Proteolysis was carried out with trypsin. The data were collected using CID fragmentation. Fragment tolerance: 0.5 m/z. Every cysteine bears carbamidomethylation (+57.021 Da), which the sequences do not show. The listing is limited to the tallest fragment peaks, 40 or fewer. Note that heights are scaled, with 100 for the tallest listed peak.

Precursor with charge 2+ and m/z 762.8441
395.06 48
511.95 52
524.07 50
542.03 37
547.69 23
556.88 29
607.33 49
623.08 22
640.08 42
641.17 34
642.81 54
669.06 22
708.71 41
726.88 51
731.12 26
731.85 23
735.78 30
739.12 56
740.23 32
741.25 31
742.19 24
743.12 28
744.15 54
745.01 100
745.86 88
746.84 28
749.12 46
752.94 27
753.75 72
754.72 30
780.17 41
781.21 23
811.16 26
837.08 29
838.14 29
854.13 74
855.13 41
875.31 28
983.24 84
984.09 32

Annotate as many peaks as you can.
y4 (511.95), b5 (542.03), y9-18^2 (547.69), y9^2 (556.88), y10^2 (607.33), y5-17 (623.08), y5 (640.08), y11^2 (642.81), y6 (739.12), y6 M+1 (740.23), p-18^2 (753.75), y7-17 (837.08), y7 (854.13), y7 M+1 (855.13), y8 (983.24), y8 M+1 (984.09)

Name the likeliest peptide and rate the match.
[-17.0265]-QEATEEDVQHVEK - 99%

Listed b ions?
b5.

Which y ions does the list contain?
y4, y5, y6, y7, y8, y9, y10 and y11.